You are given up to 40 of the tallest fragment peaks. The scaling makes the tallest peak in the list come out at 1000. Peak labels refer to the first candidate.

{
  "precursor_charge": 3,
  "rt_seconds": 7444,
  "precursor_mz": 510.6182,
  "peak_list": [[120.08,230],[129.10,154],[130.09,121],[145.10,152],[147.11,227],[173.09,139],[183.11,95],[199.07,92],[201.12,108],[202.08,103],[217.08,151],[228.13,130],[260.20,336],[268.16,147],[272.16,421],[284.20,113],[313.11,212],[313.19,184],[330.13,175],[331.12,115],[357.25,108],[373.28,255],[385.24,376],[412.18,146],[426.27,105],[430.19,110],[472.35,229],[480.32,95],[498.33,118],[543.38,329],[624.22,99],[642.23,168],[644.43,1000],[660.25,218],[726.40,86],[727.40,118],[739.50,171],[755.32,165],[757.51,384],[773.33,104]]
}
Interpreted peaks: 147.11 is y1 +K; 260.20 is y2 +I; 373.28 is y3 +I; 472.35 is y4 +V; 543.38 is y5 +A; 644.43 is y6 +T; 757.51 is y7 +L; 202.08 is b3 +GGS; 331.12 is b4 +E; 430.19 is b5 +V; 660.25 is b7 +DD; 773.33 is b8 +I; 129.10 is y1-H2O; 130.09 is y1-NH3; 739.50 is y7-H2O; 313.11 is b4-H2O; 412.18 is b5-H2O; 642.23 is b7-H2O; 755.32 is b8-H2O; 145.10 is internal TA-CO; 173.09 is internal TA; 199.07 is internal SE-H2O; 217.08 is internal SE; 272.16 is internal TAV; 284.20 is internal AVI; 330.13 is internal VDD; 385.24 is internal LTAV
First choice: GGSEVDDILTAVIIK (99%)
Mods: none | Mass error: -1.4 ppm | Bond coverage: 11 of 14 | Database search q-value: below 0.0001 | Stretches of unproven order: G1-S3

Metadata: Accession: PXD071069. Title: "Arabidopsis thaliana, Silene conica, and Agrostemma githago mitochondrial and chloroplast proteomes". Sample conditions: organism: Arabidopsis thaliana; strain: Col-0; material: purified chloroplasts from rosette leaves; time: about 9 weeks after sowing; medium: potting mix, short day (10 h light); extract: PreOmics iST lysis, S-trap tryptic digest. Proteins were proteolysed with trypsin. Instrument: Q Exactive HF, HCD.